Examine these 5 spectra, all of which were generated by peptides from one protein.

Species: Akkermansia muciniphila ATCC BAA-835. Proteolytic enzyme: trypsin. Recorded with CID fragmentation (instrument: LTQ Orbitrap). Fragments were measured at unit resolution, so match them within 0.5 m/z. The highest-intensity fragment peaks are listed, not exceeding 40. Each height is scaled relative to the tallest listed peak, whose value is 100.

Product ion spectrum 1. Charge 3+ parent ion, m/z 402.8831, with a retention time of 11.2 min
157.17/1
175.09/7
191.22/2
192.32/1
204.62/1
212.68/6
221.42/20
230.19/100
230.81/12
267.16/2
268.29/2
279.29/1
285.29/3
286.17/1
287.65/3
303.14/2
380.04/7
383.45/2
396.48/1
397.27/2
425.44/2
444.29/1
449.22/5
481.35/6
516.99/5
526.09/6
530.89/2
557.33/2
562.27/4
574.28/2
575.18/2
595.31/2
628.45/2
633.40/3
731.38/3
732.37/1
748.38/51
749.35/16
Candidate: RYELADQRR
Match confidence: 99%
Lower-ranked matches: none found
Explained peaks:
230.19	y3++
748.38	b6
749.35	b6 isotope
175.09	y1
449.22	b3
562.27	b4
287.65	y4++
731.38	b6-NH3
633.40	b5
574.28	y4
557.33	y4-NH3
732.37	b6-NH3 isotope

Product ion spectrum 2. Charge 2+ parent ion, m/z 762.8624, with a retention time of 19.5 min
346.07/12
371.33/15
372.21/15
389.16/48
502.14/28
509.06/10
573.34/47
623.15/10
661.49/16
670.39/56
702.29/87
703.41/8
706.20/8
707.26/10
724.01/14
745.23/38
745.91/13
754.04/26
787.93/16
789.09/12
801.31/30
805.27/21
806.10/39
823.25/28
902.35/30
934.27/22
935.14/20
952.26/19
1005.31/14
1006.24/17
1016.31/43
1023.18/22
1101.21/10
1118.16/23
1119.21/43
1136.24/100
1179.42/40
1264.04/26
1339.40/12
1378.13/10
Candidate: ANC[Carbamidomethyl]YNTVEAIQNK
Match confidence: 99%
Lower-ranked matches: none found
Explained peaks:
1136.24	b10
702.29	y6
670.39	y11++
389.16	y3
573.34	y5
1016.31	y9
1179.42	y10
902.35	y8
801.31	y7
502.14	y4
823.25	b7
754.04	p-H2O++
1023.18	b9
934.27	b8-H2O
805.27	b7-H2O
952.26	b8
1006.24	b9-NH3
1005.31	b9-H2O
724.01	b6
1339.40	y11
346.07	b3
623.15	b5
509.06	b4
703.41	y6 isotope
706.20	b6-H2O

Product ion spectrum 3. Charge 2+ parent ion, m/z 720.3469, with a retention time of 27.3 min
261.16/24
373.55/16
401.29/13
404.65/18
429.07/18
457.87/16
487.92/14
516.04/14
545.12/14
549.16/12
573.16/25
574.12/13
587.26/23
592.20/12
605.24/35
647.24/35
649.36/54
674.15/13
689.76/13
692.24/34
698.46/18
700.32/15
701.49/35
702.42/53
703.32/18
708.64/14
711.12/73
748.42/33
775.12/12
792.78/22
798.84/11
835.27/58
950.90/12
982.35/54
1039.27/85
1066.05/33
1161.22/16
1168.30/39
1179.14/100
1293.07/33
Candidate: AAEEGFSTC[Carbamidomethyl]LINK
Match confidence: 99%
Lower-ranked matches: none found
Explained peaks:
1039.27	y9
711.12	p-H2O++
835.27	y7
649.36	y11++
982.35	y8
1168.30	y10
605.24	b6
647.24	y5
692.24	b7
748.42	y6
261.16	y2
587.26	b6-H2O
457.87	b5
674.15	b7-H2O
775.12	b8-H2O

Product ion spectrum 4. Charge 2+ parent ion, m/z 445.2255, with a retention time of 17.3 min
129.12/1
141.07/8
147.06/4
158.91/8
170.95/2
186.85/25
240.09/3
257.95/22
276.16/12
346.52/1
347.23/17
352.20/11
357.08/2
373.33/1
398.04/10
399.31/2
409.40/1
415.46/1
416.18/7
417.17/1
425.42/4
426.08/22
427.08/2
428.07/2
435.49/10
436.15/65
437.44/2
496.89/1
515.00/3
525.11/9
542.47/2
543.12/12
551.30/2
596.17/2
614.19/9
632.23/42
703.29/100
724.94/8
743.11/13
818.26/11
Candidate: ADAWVAEK
Match confidence: 99%
Lower-ranked matches: none found
Explained peaks:
703.29	y6
436.15	p-H2O++
632.23	y5
186.85	b2
426.08	b4-H2O
257.95	b3
347.23	y3
743.11	b7
276.16	y2
543.12	b5
818.26	y7
352.20	y6++
525.11	b5-H2O
614.19	b6
416.18	a4
147.06	y1
240.09	b3-H2O
596.17	b6-H2O
427.08	b4-H2O isotope

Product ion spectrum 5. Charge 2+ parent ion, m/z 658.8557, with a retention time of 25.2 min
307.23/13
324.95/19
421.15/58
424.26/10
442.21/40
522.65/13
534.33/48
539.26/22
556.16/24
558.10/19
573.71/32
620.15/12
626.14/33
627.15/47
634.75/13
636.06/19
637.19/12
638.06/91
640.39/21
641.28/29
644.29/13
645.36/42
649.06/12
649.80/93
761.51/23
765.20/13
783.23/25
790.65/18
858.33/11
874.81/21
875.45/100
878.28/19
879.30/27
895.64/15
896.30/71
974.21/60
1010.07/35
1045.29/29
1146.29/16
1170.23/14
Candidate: GLTAVNVQLNC[Carbamidomethyl]K
Match confidence: 99%
Lower-ranked matches: none found
Explained peaks:
875.45	y7
649.80	p-H2O++
896.30	b9
974.21	y8
421.15	y3
534.33	y4
442.21	b5
573.71	y10++
1045.29	y9
879.30	b9-NH3
783.23	b8
556.16	b6
761.51	y6
539.26	b6-NH3
878.28	b9-H2O
324.95	b4-H2O
1146.29	y10
1170.23	b11
644.29	y5-H2O
765.20	b8-H2O
307.23	y2
858.33	y7-NH3
424.26	b5-H2O

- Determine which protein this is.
  Methylmalonyl-CoA mutase (Amuc_1984, B2UNS9).

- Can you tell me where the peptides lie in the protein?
  GLTAVNVQLNCK (112-123), RYELADQRR (439-447), AAEEGFSTCLINK (501-513), ADAWVAEK (548-555), ANCYNTVEAIQNK (669-681).

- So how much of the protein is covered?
  Coverage = 55/684 residues = 8%.